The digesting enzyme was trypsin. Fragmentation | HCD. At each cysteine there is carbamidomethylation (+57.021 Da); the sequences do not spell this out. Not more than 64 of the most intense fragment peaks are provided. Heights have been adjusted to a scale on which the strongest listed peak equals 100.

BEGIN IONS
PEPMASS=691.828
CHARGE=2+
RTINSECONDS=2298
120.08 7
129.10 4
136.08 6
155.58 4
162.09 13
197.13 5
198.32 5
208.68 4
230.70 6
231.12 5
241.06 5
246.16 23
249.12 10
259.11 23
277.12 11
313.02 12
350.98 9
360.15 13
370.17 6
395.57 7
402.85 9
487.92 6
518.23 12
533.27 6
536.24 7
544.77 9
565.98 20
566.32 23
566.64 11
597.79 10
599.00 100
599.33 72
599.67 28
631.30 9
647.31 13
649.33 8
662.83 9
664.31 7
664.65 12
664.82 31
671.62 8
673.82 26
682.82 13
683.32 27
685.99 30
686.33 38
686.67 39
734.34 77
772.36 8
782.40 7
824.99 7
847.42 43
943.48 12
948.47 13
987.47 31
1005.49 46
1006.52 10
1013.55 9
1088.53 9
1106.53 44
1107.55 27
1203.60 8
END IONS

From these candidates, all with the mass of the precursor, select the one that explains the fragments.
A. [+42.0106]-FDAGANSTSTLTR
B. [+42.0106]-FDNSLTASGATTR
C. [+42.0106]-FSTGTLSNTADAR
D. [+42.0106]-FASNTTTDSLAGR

C, that is, [+42.0106]-FSTGTLSNTADAR.

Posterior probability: 99%
Labelled peaks: immonium F (120.08) | a1 (162.09) | y2 (246.16) | a2 (249.12) | b2-H2O (259.11) | b2 (277.12) | b3-H2O (360.15) | b5-H2O (518.23) | y5 (533.27) | b5 (536.24) | y11-H2O++ (544.77) | b6-H2O (631.30) | y6 (647.31) | b6 (649.33) | p-H2O++ (682.82) | p-NH3++ (683.32) | y7 (734.34) | y8 (847.42) | y9 (948.47) | y10-H2O (987.47) | y10 (1005.49) | y11-H2O (1088.53) | y11 (1106.53)